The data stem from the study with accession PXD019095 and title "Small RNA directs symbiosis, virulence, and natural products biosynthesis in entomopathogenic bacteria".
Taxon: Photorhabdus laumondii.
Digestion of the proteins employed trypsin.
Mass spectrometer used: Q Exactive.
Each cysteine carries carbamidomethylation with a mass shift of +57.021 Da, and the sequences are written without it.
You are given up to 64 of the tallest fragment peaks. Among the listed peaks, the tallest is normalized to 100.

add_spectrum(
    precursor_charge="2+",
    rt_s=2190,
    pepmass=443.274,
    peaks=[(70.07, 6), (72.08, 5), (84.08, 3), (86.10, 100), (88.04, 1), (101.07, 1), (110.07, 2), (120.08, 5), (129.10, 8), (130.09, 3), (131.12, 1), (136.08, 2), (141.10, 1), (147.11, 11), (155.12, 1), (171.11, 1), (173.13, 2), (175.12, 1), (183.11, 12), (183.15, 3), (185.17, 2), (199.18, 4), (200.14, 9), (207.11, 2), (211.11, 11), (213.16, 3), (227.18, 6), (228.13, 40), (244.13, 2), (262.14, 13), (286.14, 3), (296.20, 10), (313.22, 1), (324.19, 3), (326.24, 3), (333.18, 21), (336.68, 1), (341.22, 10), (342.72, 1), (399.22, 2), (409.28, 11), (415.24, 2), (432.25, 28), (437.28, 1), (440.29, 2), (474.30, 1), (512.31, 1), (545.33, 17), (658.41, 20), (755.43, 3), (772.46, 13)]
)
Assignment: LNLLVADK
How sure: 0.99
Modified residues: none; Monoisotopic mass: 884.5331 Da; Cleavages seen: 7 of 7; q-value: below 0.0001; Source protein: Glutamine--tRNA ligase (glnS, Q7N743); Residues: 274-281; Taxon: Photorhabdus laumondii; Residues whose order the peaks leave open: none
Peak labels:
| m/z | ion |
|---|---|
| 147.11 | y1 |
| 262.14 | y2 |
| 333.18 | y3 |
| 432.25 | y4 |
| 545.33 | y5 |
| 658.41 | y6 |
| 772.46 | y7 |
| 228.13 | b2 |
| 341.22 | b3 |
| 129.10 | y1-H2O |
| 130.09 | y1-NH3 |
| 244.13 | y2-H2O |
| 755.43 | y7-NH3 |
| 211.11 | b2-NH3 |
| 324.19 | b3-NH3 |
| 437.28 | b4-NH3 |
| 200.14 | a2 |
| 313.22 | a3 |
| 171.11 | VA internal |
| 185.17 | LV-CO internal |
| 199.18 | LL-CO internal |
| 213.16 | LV internal |
| 227.18 | LL internal |
| 286.14 | VAD internal |
| 326.24 | LLV internal |
| 399.22 | LVAD internal |
| 440.29 | NLLV internal |
| 72.08 | imm V |
| 84.08 | imm K-NH3 |
| 86.10 | imm L/I |
| 88.04 | imm D |